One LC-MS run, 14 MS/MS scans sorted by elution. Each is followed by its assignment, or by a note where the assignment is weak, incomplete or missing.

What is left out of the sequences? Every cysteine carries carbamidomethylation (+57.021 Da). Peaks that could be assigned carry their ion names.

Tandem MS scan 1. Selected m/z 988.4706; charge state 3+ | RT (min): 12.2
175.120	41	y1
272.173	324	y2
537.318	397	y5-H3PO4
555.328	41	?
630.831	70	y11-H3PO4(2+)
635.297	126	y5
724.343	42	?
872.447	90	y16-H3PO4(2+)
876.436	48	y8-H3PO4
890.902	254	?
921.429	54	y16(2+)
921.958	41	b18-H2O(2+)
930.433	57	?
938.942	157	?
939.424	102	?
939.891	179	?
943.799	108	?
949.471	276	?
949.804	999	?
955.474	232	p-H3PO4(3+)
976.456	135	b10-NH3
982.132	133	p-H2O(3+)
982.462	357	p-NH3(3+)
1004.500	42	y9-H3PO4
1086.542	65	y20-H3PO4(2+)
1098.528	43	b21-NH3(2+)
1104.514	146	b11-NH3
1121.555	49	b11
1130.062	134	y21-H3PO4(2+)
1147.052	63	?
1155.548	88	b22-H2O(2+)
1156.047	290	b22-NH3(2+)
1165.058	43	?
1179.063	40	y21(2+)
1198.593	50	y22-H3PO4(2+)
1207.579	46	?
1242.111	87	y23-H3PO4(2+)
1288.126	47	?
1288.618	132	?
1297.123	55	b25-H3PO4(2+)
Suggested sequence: QGPVSHSATQQPVTADKQQSHDPVS(+79.97)PR with an M+1 precursor
Confidence: highly likely
Intensity explained: 55% | Organism: Mus musculus

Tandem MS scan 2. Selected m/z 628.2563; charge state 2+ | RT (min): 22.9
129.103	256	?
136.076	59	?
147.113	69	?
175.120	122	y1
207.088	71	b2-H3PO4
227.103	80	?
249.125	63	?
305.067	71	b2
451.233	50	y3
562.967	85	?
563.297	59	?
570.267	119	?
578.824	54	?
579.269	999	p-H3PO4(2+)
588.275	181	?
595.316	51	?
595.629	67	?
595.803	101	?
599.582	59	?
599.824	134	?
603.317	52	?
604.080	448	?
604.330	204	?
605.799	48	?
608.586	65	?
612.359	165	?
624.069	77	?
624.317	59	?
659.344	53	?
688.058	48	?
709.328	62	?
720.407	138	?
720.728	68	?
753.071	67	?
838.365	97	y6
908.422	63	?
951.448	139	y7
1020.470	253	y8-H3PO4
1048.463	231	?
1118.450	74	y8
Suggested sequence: HS(+79.97)LEEEFER
Confidence: almost certain
Intensity explained: 36% | Organism: Mus musculus

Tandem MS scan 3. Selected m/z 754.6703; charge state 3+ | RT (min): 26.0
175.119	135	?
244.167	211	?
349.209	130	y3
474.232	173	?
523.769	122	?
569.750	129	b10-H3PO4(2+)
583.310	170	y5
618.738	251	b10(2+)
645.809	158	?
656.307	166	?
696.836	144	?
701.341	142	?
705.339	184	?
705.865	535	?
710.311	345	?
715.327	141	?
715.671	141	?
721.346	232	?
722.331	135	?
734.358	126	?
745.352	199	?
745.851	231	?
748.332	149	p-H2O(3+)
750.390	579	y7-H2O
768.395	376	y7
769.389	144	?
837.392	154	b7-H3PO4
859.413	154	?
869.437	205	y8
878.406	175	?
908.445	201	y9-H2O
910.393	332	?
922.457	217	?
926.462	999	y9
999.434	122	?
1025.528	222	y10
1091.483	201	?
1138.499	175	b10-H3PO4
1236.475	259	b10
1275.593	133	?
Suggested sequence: YTM(+15.99)S(+79.97)RSLDGEVGTGQYATTK with an M+1 precursor
Confidence: less likely
Could also be: YTM(+15.99)SRS(+79.97)LDGEVGTGQYATTK with an M+1 precursor (less likely); YT(+79.97)M(+15.99)SRSLDGEVGTGQYATTK with an M+1 precursor (less likely)
The doubt is over which residue is modified.

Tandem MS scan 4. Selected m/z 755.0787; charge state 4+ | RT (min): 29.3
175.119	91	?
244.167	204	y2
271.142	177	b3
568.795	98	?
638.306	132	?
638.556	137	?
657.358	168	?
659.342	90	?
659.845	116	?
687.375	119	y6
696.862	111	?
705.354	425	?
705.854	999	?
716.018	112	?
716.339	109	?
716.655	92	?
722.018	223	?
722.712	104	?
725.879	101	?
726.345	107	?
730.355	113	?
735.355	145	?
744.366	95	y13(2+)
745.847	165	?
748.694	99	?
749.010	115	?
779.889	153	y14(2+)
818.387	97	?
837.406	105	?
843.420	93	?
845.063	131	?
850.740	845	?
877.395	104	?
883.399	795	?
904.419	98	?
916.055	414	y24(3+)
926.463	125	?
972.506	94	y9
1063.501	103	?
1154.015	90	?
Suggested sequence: AAQPPTETAES(+79.97)S(+79.97)QAEEEKDAVDEAKPK with an M+1 precursor
Confidence: less likely
Could also be: AAQPPTET(+79.97)AES(+79.97)SQAEEEKDAVDEAKPK with an M+1 precursor (less likely); AAQPPT(+79.97)ETAES(+79.97)SQAEEEKDAVDEAKPK with an M+1 precursor (less likely); AAQPPTET(+79.97)AESS(+79.97)QAEEEKDAVDEAKPK with an M+1 precursor (less likely)
The doubt is over which residue is modified.

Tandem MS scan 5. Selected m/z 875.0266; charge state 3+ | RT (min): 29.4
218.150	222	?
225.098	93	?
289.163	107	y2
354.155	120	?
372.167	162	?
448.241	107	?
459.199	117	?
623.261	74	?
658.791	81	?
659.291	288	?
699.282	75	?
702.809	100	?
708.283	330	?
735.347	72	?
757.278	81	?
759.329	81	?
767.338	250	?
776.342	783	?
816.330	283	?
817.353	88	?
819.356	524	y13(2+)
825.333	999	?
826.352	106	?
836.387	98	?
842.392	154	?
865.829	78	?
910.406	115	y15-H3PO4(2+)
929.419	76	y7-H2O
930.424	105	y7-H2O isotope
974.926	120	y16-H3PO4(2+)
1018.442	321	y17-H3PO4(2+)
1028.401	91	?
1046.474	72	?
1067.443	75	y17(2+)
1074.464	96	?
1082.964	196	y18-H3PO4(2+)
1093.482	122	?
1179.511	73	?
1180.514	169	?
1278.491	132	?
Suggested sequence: SSGQESES(+79.97)IPEYTAEEEREDNR with an M+1 precursor
Confidence: highly likely
Intensity explained: 23% | Organism: Mus musculus

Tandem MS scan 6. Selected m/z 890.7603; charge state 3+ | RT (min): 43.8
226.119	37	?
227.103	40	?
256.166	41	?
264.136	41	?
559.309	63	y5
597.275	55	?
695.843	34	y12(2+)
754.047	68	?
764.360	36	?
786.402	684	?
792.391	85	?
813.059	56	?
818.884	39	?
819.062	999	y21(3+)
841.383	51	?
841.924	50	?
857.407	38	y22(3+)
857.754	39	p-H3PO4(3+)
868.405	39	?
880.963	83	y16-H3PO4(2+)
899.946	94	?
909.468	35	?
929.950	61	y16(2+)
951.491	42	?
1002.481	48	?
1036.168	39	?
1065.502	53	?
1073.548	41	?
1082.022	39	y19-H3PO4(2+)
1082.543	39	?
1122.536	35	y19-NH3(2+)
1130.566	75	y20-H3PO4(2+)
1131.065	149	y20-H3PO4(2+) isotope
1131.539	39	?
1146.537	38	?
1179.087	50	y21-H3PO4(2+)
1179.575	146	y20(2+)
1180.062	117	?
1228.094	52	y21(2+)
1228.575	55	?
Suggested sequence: VDPPCELPELEKPERGPS(+79.97)PESVK with an M+1 precursor
Confidence: highly likely
Intensity explained: 49% | Organism: Mus musculus

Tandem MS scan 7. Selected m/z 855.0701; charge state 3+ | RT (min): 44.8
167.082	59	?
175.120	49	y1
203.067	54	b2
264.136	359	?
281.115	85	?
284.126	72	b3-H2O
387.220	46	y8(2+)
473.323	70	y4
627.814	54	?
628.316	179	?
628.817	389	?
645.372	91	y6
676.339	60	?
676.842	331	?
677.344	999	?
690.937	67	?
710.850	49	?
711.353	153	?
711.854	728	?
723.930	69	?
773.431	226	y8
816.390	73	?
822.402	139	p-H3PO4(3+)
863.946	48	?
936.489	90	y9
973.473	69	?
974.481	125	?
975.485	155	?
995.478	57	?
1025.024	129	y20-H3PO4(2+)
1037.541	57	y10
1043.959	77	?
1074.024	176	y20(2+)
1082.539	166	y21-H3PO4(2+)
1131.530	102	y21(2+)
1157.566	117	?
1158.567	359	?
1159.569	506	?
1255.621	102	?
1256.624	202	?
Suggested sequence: DSVN(+0.98)GTLARS(+79.97)SLEDTYGAGDGLKR
Confidence: highly likely
Intensity explained: 21% | Organism: Mus musculus

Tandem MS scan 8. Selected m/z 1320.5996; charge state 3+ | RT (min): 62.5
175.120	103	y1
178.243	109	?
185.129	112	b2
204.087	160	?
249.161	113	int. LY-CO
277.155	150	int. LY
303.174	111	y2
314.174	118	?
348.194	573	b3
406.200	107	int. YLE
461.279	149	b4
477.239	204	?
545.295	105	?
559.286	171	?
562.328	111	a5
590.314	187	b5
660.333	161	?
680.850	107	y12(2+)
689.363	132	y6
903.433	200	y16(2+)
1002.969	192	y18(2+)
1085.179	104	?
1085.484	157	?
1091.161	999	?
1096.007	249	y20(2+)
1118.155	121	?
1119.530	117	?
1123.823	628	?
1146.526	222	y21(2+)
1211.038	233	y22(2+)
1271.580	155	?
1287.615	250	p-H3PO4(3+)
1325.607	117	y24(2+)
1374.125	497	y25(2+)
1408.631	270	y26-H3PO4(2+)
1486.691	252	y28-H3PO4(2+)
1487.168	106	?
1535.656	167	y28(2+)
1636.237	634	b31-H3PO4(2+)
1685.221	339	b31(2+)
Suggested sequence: ALYLEPSDGVS(+79.97)PTQETGEAQSQDDERSALDVASEQR with an M+1 precursor
Confidence: almost certain
Intensity explained: 62% | Organism: Mus musculus

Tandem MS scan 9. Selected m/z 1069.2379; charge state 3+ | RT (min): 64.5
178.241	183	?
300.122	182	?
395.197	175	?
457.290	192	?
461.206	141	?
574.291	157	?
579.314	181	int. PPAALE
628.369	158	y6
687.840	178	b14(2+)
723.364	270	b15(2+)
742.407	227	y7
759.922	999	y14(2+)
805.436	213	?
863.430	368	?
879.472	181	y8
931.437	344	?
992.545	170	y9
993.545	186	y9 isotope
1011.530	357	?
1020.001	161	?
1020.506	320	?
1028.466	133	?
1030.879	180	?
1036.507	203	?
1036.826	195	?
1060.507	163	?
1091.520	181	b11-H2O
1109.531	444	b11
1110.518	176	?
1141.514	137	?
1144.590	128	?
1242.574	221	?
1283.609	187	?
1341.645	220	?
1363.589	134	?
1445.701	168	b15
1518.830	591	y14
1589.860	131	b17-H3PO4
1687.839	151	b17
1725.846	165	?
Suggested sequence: SSAITS(+79.97)PKGSLPPAALEPQTTVIHNPVDGIK
Confidence: less likely
Could also be: S(+79.97)SAITSPKGSLPPAALEPQTTVIHNPVDGIK (less likely); SS(+79.97)AITSPKGSLPPAALEPQTTVIHNPVDGIK (less likely); SSAIT(+79.97)SPKGSLPPAALEPQTTVIHNPVDGIK (less likely)
The doubt is over which residue is modified.
Organism: Mus musculus

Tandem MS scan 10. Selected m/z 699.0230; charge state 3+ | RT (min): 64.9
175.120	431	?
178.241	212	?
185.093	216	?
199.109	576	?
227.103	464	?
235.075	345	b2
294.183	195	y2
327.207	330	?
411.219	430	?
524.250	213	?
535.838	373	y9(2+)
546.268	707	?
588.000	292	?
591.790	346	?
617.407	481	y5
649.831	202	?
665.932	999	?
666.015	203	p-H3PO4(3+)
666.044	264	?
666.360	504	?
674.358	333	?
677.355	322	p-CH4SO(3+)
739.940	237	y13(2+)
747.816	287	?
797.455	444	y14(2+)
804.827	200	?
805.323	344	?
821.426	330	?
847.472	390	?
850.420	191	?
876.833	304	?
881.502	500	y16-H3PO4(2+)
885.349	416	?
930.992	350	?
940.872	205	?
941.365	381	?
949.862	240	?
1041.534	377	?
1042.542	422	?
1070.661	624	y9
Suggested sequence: SM(+15.99)S(+79.97)VDLSHAPLKDPLLFK with an M+1 precursor
Confidence: more likely than not

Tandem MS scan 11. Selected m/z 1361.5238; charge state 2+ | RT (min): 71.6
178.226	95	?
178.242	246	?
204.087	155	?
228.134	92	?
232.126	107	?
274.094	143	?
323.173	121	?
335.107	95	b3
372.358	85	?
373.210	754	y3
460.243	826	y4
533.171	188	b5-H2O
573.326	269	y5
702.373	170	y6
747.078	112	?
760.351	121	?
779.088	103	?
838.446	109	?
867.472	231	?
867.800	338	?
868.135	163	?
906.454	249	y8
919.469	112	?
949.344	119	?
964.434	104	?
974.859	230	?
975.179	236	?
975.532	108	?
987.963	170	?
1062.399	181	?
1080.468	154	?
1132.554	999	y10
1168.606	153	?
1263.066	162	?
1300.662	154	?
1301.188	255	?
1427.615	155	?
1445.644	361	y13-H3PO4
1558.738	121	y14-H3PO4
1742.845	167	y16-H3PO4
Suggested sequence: SSCSEYS(+79.97)PSIES(+79.97)DPEGFEISPEK with an M+1 precursor
Confidence: less likely
Could also be: SSCS(+79.97)EYSPSIES(+79.97)DPEGFEISPEK with an M+1 precursor (less likely); SSCSEY(+79.97)SPSIES(+79.97)DPEGFEISPEK with an M+1 precursor (less likely); SSCSEYS(+79.97)PS(+79.97)IESDPEGFEISPEK with an M+1 precursor (less likely)
The doubt is over which residue is modified.

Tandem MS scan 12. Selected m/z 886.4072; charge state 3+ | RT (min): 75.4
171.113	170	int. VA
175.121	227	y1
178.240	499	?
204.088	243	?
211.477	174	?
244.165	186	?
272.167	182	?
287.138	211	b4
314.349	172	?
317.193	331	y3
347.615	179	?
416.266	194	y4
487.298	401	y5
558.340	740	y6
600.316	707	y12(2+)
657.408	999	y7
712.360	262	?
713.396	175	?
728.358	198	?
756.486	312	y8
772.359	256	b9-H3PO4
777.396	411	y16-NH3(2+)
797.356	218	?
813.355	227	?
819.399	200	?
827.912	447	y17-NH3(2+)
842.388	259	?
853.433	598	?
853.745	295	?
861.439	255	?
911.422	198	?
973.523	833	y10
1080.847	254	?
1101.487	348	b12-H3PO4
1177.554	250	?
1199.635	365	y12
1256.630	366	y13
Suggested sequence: GAASSTDS(+79.97)LDTLSNGPEGCVVAAVAAR with an M+1 precursor
Confidence: less likely
Could also be: GAASS(+79.97)TDSLDTLSNGPEGCVVAAVAAR with an M+1 precursor (less likely); GAASSTDSLDTLS(+79.97)NGPEGCVVAAVAAR with an M+1 precursor (less likely); GAASST(+79.97)DSLDTLSNGPEGCVVAAVAAR with an M+1 precursor (less likely)
The doubt is over which residue is modified.

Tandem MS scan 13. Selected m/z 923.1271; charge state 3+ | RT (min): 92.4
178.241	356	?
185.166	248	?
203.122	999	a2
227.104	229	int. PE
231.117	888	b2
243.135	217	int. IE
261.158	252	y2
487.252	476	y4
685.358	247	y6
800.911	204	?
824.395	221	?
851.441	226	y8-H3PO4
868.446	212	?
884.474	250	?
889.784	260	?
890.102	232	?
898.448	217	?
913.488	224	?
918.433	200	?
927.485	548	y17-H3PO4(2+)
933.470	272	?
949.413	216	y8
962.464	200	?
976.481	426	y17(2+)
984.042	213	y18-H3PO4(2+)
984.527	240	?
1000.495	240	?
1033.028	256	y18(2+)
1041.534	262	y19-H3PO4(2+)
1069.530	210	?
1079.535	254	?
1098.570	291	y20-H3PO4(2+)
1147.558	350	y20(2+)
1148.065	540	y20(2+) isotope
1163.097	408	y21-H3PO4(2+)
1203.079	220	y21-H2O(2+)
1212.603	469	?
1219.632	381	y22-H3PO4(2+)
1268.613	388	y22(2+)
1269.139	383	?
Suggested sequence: MVIENDLSGLIDFTRLPS(+79.97)PTPENK with an M+1 precursor
Confidence: highly likely
Could also be: MVIENDLSGLIDFTRLPSPT(+79.97)PENK with an M+1 precursor (less likely)
The doubt is over which residue is modified.
Intensity explained: 62% | Organism: Mus musculus

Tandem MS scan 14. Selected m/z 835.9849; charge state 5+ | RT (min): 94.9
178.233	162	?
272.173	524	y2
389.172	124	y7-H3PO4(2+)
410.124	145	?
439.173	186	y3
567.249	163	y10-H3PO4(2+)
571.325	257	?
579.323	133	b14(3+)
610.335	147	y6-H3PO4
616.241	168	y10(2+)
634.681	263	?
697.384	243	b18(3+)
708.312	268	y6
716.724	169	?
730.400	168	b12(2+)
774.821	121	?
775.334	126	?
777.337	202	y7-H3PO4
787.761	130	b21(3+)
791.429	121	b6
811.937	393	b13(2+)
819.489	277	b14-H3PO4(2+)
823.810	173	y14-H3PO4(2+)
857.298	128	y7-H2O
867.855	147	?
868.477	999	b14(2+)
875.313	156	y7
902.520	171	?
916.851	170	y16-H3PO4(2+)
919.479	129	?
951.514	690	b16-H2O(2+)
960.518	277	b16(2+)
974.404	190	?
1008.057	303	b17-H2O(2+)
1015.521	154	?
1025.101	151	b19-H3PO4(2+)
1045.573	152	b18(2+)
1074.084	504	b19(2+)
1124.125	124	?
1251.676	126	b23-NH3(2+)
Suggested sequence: RLS(+79.97)LQLPILHHAYLPSIGGVDASCVS(+79.97)PCVS(+79.97)PTAS(+79.97)PR
Confidence: more likely than not
Could also be: RLS(+79.97)LQLPILHHAYLPSIGGVDAS(+79.97)CVSPCVS(+79.97)PTAS(+79.97)PR (less likely)
The doubt is over which residue is modified.
Organism: Mus musculus

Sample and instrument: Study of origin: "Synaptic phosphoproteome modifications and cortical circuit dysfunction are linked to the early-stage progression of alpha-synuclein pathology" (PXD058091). The sample was sourced from Mus musculus. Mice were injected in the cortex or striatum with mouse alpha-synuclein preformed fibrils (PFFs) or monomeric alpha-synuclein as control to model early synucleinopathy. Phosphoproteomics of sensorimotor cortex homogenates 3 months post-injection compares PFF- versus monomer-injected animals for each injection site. Experimental condition: strain: C57; material: sensorimotor cortex homogenate; treatment: alpha-synuclein preformed fibrils; time: 3 months post-injection; extract: phosphopeptide enrichment (PolyMAC). Proteins were subjected to digestion with trypsin. Note that the data were acquired on Orbitrap Fusion Lumos with HCD fragmentation.